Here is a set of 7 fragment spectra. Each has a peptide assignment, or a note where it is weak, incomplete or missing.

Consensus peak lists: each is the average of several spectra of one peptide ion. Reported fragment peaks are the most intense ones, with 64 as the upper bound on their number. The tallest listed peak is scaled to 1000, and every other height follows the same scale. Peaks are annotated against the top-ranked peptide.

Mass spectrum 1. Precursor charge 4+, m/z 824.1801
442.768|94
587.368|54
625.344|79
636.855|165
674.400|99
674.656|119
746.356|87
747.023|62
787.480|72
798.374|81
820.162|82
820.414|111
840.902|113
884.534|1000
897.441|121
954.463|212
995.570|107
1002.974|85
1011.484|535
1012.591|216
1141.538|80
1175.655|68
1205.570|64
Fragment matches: 587.368 -> y5 | 674.400 -> y6 +S | 787.480 -> y7 +L | 884.534 -> y8 +P | 442.768 -> y8^2 | 1012.591 -> y9 +Q | 1175.655 -> y10 +Y | 636.855 -> y11^2 +P | 840.902 -> b17^2 | 897.441 -> b18^2 +L | 954.463 -> b19^2 +N | 1011.484 -> b20^2 +N | 674.656 -> b20^3 | 1141.538 -> b22^2 +PY | 1205.570 -> b23^2 +Q | 995.570 -> y9-17 | 1002.974 -> b20-17^2 | 625.344 -> internal-PLSVID
Match: LLYHSATSSAGPMHGVALNNPYQPLSVIDLK 90%
Intensity explained: 89%
Cleavages seen: 10 of 30

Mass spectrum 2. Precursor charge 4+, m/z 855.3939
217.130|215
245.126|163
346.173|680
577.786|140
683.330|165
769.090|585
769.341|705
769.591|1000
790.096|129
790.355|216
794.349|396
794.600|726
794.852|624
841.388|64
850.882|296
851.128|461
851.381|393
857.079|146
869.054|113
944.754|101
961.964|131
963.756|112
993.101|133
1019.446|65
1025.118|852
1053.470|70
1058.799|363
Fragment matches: 577.786 -> y11^2 | 683.330 -> y13^2 +PN | 944.754 -> y27^3 | 963.756 -> y28^3 +G | 1025.118 -> y30^3 +PS | 769.090 -> y30^4 | 1058.799 -> y31^3 +T | 794.349 -> y31^4 | 245.126 -> b2 +ML | 346.173 -> b3 +T | 217.130 -> a2 | 850.882 -> p-18^4 | 851.128 -> p-17^4 | 769.341 -> y30^4 isotope | 769.591 -> y30^4 2nd isotope | 794.600 -> y31^4 isotope | 794.852 -> y31^4 2nd isotope | 851.381 -> p-17^4 isotope
Match: MLTPSGPMGQTHWGDAASNNPNPSTHSADAQLK 60%

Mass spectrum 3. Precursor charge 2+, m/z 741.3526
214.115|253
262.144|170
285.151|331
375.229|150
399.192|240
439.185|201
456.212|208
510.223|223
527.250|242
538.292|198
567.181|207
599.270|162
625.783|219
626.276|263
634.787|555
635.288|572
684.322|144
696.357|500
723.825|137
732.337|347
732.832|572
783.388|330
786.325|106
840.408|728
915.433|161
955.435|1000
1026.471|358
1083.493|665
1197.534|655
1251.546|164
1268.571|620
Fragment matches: 262.144 -> y2 +SR | 375.229 -> y3 +I | 538.292 -> y4 +Y | 696.357 -> y6 +GT | 783.388 -> y7 +S | 840.408 -> y8 +G | 955.435 -> y9 +N[Deamidated] | 1026.471 -> y10 +A | 1083.493 -> y11 +G | 1197.534 -> y12 +N | 599.270 -> y12^2 | 1268.571 -> y13 +A | 634.787 -> y13^2 | 684.322 -> y14^2 +V | 214.115 -> b2 +NV | 285.151 -> b3 +A | 399.192 -> b4 +N | 456.212 -> b5 +G | 527.250 -> b6 +A | 786.325 -> b9 +N[Deamidated]GS | 1251.546 -> y13-17 | 625.783 -> y13-18^2 | 626.276 -> y13-17^2 | 439.185 -> b5-17 | 510.223 -> b6-17 | 732.337 -> p-18^2 | 732.832 -> p-17^2 | 635.288 -> y13^2 isotope
Match: NVANGAN[Deamidated]GSGTYISR 99%
Intensity explained: 95%
Cleavages seen: 12 of 14

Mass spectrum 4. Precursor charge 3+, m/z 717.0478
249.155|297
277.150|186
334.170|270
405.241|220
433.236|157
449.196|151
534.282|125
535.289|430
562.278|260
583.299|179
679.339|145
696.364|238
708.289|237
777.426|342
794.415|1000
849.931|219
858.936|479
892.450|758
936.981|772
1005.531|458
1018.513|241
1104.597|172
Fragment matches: 535.289 -> y5 | 777.426 -> y8 +GGK | 892.450 -> y9 +N[Deamidated] | 1005.531 -> y10 +L | 1104.597 -> y11 +V | 794.415 -> y16^2 | 858.936 -> y17^2 +E | 936.981 -> y19^2 +GV | 1018.513 -> y20^2 +Y | 679.339 -> y20^3 | 277.150 -> b2 +LY | 334.170 -> b3 +G | 433.236 -> b4 +V | 562.278 -> b5 +E | 849.931 -> y17-18^2 | 249.155 -> a2 | 405.241 -> a4 | 534.282 -> a5 | 449.196 -> internal-YGVE | 583.299 -> internal-PVESAV
Match: LYGVEPVESAVLN[Deamidated]GGKPGPHK 99%
Intensity explained: 94%
Cleavages seen: 10 of 20

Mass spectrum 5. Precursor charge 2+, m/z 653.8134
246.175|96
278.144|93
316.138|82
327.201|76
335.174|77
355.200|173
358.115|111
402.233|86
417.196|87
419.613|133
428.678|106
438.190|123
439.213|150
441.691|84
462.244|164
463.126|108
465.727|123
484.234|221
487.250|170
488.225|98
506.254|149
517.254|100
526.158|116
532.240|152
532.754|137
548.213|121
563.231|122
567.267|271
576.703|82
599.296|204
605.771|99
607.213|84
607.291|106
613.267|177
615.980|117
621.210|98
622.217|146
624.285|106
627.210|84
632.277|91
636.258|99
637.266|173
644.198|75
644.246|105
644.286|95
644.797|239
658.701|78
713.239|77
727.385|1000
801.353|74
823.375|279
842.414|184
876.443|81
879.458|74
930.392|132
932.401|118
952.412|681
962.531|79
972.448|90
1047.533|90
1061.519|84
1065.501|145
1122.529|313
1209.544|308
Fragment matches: 278.144 -> y2 +MK | 506.254 -> y4 +EV | 607.291 -> y5 +T | 823.375 -> y7 +ES | 952.412 -> y8 +E | 1065.501 -> y9 +I | 1122.529 -> y10 +G | 1209.544 -> y11 +S | 355.200 -> b4 | 484.234 -> b5 +E | 613.267 -> b6 +E | 801.353 -> b8 +ST | 930.392 -> b9 +E | 327.201 -> a4 | 644.797 -> p-18^2 | 417.196 -> internal-STEV
Match: PSGIEESTEVMK 99%
Intensity explained: 34%
Cleavages seen: 10 of 11

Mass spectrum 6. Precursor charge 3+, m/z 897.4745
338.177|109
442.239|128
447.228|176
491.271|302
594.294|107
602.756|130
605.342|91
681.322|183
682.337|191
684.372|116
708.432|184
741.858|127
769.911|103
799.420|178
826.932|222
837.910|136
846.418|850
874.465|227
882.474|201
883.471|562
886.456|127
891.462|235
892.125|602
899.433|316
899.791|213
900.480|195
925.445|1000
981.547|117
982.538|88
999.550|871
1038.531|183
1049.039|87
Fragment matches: 447.228 -> y4 | 594.294 -> y5 +F | 681.322 -> y6 +S | 925.445 -> y8 +PF | 1038.531 -> y9 +L | 846.418 -> y16^2 | 338.177 -> b3 +LSH | 799.420 -> b8 | 900.480 -> b9 +T | 999.550 -> b10 +V | 605.342 -> b12^2 +PL | 684.372 -> b14^2 +GT | 769.911 -> b16^2 +GN | 826.932 -> b17^2 +N | 883.471 -> b18^2 +L | 1049.039 -> b21^2 +PFS | 837.910 -> y16-17^2 | 882.474 -> b9-18 | 981.547 -> b10-18 | 491.271 -> b10-18^2 | 874.465 -> b18-18^2 | 891.462 -> p-18^3 | 982.538 -> b10-18 isotope
Match: LSHPPPVATVPLGTGNNLPFSFGWGK 90%
Intensity explained: 76%
Cleavages seen: 12 of 25

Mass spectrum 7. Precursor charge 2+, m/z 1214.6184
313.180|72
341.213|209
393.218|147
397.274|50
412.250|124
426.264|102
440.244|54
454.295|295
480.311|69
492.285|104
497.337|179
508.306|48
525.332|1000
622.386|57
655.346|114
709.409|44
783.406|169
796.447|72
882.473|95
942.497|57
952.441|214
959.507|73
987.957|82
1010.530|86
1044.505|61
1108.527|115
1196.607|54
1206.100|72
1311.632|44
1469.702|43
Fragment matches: 393.218 -> y3 +FAR | 492.285 -> y4 +V | 655.346 -> y5 +Y | 783.406 -> y6 +Q | 882.473 -> y7 +V | 1010.530 -> y8 +Q | 1196.607 -> y9 +W | 1311.632 -> y10 +D | 1469.702 -> y12 +SA | 952.441 -> y16^2 | 987.957 -> y17^2 +A | 1044.505 -> y18^2 +L | 1108.527 -> y19^2 +Q | 341.213 -> b3 +LVQ | 454.295 -> b4 +L | 525.332 -> b5 +A | 622.386 -> b6 +P | 709.409 -> b7 +S | 796.447 -> b8 +S | 959.507 -> b9 +Y | 508.306 -> b5-17 | 497.337 -> a5 | 1206.100 -> p-17^2 | 313.180 -> internal-QLA | 412.250 -> internal-VQLA
Match: LVQLAPSSYSADWQVQYVFAR 99%
Intensity explained: 91%
Cleavages seen: 16 of 20

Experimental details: The sample is from Zea mays. Peptides were fragmented with CID.